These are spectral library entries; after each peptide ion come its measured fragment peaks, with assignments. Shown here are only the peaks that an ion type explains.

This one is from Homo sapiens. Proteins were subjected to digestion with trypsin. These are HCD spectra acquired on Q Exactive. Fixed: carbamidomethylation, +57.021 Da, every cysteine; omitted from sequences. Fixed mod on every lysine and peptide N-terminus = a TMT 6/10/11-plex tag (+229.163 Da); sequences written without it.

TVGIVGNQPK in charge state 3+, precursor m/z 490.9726
172.072 [8] = int(GN)
230.170 [57] = cleaved tag
237.168 [15] = y2++
271.140 [4] = int(VGN)
303.223 [4] = a1
331.218 [16] = b1
376.276 [55] = y1
402.291 [4] = a2
430.287 [12] = b2
473.329 [100] = y2
487.308 [83] = b3
572.397 [34] = a4
584.361 [16] = y3-NH3
600.392 [82] = b4
671.465 [4] = a5
699.460 [21] = b5
756.483 [15] = b6
870.522 [7] = b7
Probability: 0.99

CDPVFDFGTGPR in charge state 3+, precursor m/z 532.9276
120.081 [91] = immonium F
158.092 [6] = y1-NH3
175.119 [15] = y1
230.170 [60] = cleaved tag
235.108 [15] = int(FD-CO)
255.145 [16] = y2-NH3
263.103 [13] = int(FD)
272.172 [18] = y2
312.167 [14] = y3-NH3
329.193 [9] = y3
362.206 [11] = a1
390.201 [16] = b1
430.241 [11] = y4
487.263 [30] = y5
505.228 [100] = b2
602.281 [44] = b3
634.331 [50] = y6
673.355 [21] = a4
701.351 [28] = b4
749.358 [22] = y7
896.426 [25] = y8
963.443 [7] = b6
Probability: 0.99

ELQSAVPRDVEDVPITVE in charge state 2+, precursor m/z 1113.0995
173.129 [18] = int(TV-CO)
183.149 [15] = int(PI-CO)
201.124 [13] = int(TV)
211.144 [10] = int(PI)
230.170 [21] = cleaved tag
247.129 [3] = y2
294.181 [7] = int(PIT-H2O)
312.192 [9] = int(PIT)
331.218 [10] = a1
359.213 [25] = b1
411.261 [4] = int(VPIT)
444.303 [6] = a2
472.297 [17] = b2
558.313 [6] = y5
572.359 [2] = a3
600.356 [11] = b3
613.341 [13] = b9++
687.386 [9] = b4
712.326 [8] = int(PRDVED)
727.395 [8] = b11++
758.425 [18] = b5
775.903 [9] = b12-H2O++
784.909 [100] = b12++
834.444 [26] = b13++
857.492 [31] = b6
882.971 [27] = b14++
939.514 [11] = b15++
940.016 [16] = b15++ isotope
981.030 [7] = b16-H2O++
981.531 [12] = b16-NH3++
990.033 [3] = b16++
1104.089 [2] = parent-H2O++
1208.647 [2] = b9-NH3
1225.678 [5] = b9
1368.702 [7] = y12
1551.781 [4] = b12-NH3
1568.812 [37] = b12
1625.837 [3] = y15
1667.879 [10] = b13
1850.023 [6] = a15
1878.005 [5] = b15
Probability: 0.99

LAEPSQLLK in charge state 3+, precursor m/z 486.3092
157.097 [3] = int(PS-CO)
167.082 [5] = int(PS-H2O)
185.092 [3] = int(PS)
230.170 [30] = cleaved tag
295.140 [4] = int(PSQ-H2O)
313.151 [3] = int(PSQ)
315.259 [9] = a1
343.254 [27] = b1
376.276 [57] = y1
386.296 [4] = a2
414.291 [31] = b2
489.360 [66] = y2
515.339 [13] = a3
525.321 [4] = b3-H2O
543.334 [100] = b3
602.444 [22] = y3
640.387 [4] = b4
699.423 [4] = a5
709.408 [19] = b5-H2O
713.475 [5] = y4-NH3
727.420 [9] = b5
730.501 [3] = y4
827.481 [7] = a6
837.464 [4] = b6-H2O
855.477 [13] = b6
Probability: 0.99

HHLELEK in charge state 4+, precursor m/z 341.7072
230.170 [100] = cleaved tag
243.134 [4] = int(LE)
244.157 [4] = y2-H2O++
252.647 [51] = b2++
309.190 [27] = b3++
339.234 [9] = a1
359.249 [3] = y1-NH3
367.229 [64] = b1
373.711 [38] = b4++
376.275 [86] = y1
476.293 [9] = a2
487.307 [24] = y2-H2O
504.288 [56] = b2
505.320 [5] = y2
617.370 [3] = b3
Probability: 0.98

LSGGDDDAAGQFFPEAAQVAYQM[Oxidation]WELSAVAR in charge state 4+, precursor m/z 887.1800
120.081 [35] = immonium F
136.076 [9] = immonium Y
175.119 [13] = y1
200.103 [11] = int(AAG)
230.170 [34] = cleaved tag
257.125 [16] = int(AGQ)
271.140 [16] = int(AAQ)
298.140 [44] = int(PEA)
343.255 [15] = b1
369.177 [15] = int(PEAA)
430.286 [15] = b2
445.209 [29] = int(FPEA)
487.309 [15] = b3
497.235 [22] = int(PEAAQ)
503.295 [9] = y5
516.247 [19] = int(WELS)
544.331 [14] = b4
596.307 [9] = int(PEAAQV)
616.379 [31] = y6
659.358 [30] = b5
745.421 [6] = y7
774.382 [33] = b6
889.410 [100] = b7
931.496 [10] = y8
960.447 [68] = b8
1031.485 [33] = b9
1088.508 [14] = b10
1142.598 [16] = y10-CH4SO
1216.573 [26] = b11
1305.658 [36] = y11-CH4SO
1376.693 [45] = y12-CH4SO
1603.823 [11] = y14-CH4SO
1674.858 [9] = y15-CH4SO
Probability: 0.99